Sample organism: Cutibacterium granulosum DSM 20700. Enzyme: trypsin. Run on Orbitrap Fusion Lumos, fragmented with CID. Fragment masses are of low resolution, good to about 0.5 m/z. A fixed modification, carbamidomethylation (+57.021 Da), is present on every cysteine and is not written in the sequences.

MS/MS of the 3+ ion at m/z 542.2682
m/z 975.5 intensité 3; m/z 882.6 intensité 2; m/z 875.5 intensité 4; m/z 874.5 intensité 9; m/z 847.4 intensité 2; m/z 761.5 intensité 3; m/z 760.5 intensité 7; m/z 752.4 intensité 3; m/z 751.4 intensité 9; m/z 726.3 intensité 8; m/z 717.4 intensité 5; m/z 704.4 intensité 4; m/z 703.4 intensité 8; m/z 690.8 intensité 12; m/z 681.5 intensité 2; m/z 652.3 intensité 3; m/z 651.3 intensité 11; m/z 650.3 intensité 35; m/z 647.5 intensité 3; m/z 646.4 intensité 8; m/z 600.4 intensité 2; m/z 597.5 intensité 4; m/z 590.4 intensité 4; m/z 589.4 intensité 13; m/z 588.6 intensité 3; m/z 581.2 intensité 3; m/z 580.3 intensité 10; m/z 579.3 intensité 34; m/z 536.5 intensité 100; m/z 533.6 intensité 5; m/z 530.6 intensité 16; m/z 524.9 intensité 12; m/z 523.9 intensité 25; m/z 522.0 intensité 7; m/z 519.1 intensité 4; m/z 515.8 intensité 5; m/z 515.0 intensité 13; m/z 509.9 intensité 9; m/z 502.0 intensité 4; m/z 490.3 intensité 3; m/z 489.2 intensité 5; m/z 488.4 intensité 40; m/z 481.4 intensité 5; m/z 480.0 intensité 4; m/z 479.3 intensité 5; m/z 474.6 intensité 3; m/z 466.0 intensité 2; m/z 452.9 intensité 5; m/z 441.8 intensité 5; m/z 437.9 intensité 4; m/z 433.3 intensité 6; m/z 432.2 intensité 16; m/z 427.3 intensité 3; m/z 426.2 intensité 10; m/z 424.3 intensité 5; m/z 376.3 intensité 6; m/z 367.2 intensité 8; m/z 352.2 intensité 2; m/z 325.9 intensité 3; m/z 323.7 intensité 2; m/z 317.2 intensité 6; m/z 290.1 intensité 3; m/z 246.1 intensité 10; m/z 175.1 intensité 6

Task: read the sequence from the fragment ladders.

The precursor is at m/z 542.2682, its charge is 3+, and its neutral mass is 1623.783 Da.

y ions in order from the C-terminus, measured from water plus a proton (19.018):
y1 175.1: +156.1 = R
y2 246.1: +71.0 = A
y3 317.2: +71.1 = A
y4 432.2: +115.0 = D
y5 579.3: +147.1 = perhaps F, or M(+15.99)
y6 650.3: +71.0 = A
y7 751.4: +101.1 = T
From the last y ion up to MH+: 873.4 = an open gap

b series from the N-terminal end, starting value H+ (1.007):
b 426.2: +425.2 = an open gap
b 589.4: +163.2 = Y
b 646.4: +57.0 = G
b 703.4: +57.0 = G
b 760.5: +57.1 = G
b 874.5: +114.0 = N
b 975.5: +101.0 = T

These steps get as far as <425.2>YGGGNTA<147.1>DAAR, leaving the gaps open.

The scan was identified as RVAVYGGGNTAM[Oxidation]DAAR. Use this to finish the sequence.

RVAV weighs 425.275, for the gap of 425.2.
M[Oxidation] weighs 147.035, for the gap of 147.1.
Calculated mass 1623.779 Da; observed 1623.783 Da.

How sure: firm
Peaks accounted for: {"y1": 175.1, "y2": 246.1, "y5++": 290.1, "y3": 317.2, "b6++": 323.7, "b7++": 352.2, "b4": 426.2, "b4 13C": 427.3, "y4": 432.2, "b9++": 437.9, "b10++": 488.4, "y11-H2O++": 509.9, "b11-H2O++": 515.0, "b11++": 523.9, "prec-H2O+++": 536.5, "y5": 579.3, "y5 13C": 580.3, "b5": 589.4, "b5 13C": 590.4, "y12++": 600.4, "b6": 646.4, "b6 13C": 647.5, "y6": 650.3, "y6 13C": 651.3, "b14++": 690.8, "b7": 703.4, "b7 13C": 704.4, "y7": 751.4, "y7 13C": 752.4, "b8": 760.5, "b8 13C": 761.5, "y8-H2O": 847.4, "b9": 874.5, "b9 13C": 875.5, "b10": 975.5}